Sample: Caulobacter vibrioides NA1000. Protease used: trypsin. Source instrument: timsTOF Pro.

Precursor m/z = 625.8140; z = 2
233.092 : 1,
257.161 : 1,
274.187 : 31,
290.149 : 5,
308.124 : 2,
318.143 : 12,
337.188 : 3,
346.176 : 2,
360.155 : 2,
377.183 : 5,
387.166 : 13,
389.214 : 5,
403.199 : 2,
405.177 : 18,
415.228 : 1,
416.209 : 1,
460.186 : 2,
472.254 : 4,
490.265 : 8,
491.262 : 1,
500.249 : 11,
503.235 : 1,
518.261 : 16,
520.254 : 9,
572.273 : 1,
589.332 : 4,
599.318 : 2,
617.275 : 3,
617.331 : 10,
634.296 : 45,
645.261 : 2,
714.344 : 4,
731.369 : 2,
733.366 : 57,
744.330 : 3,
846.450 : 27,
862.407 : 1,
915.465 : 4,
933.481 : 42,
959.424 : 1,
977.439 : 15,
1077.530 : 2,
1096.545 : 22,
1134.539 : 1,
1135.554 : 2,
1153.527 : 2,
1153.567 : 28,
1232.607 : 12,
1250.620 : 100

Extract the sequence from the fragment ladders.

For the precursor at m/z 625.8140 in charge state 2+, the neutral mass is 1249.613 Da.

y ions: C-terminus first, starting mass water plus a proton (19.018):
y2 274.187: +255.169 = a mass that would fit R + V
y3 389.214: +115.027 = D
y4 520.254: +131.040 = M
y5 634.296: +114.042 = N
y6 733.366: +99.070 = V
y7 846.450: +113.084 = L/I
y8 933.481: +87.031 = S
y9 1096.545: +163.064 = Y
y10 1153.567: +57.022 = G
Spacing between the final y ion and MH+: 97.05 = P

b series, reading in from the N-terminus, initial value a proton (1.007):
b ion 318.143: +317.136 = a mass that would fit M + W
b ion 405.177: +87.034 = S
b ion 518.261: +113.084 = L/I
b ion 617.331: +99.070 = V
b ion 731.369: +114.038 = N
b ion 862.407: +131.038 = M
b ion 977.439: +115.032 = D
Last b ion to MH+ minus water: 255.17 = a mass that would fit R + V

So far the sequence reads PGYSLVNMD<255.169>, with masses in place of the unread parts. Mass does not tell L from I, so L stands for either.

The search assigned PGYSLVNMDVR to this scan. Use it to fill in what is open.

255.169: VR, 255.170 by calculation
The peptide's calculated mass is 1249.613 Da.

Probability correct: 0.99
Peak assignments: 257.161 is y2-NH3, 274.187 is y2, 290.149 is a3, 308.124 is internal GYS, 318.143 is b3, 377.183 is a4, 387.166 is b4-H2O, 389.214 is y3, 405.177 is b4, 460.186 is internal VNMD, 490.265 is a5, 500.249 is b5-H2O, 518.261 is b5, 520.254 is y4, 589.332 is a6, 599.318 is b6-H2O, 617.275 is y5-NH3, 617.331 is b6, 634.296 is y5, 714.344 is b7-NH3, 731.369 is b7, 733.366 is y6, 846.450 is y7, 862.407 is b8, 915.465 is y8-H2O, 933.481 is y8, 959.424 is b9-H2O, 977.439 is b9, 1096.545 is y9, 1135.554 is y10-H2O, 1153.567 is y10, 1250.620 is parent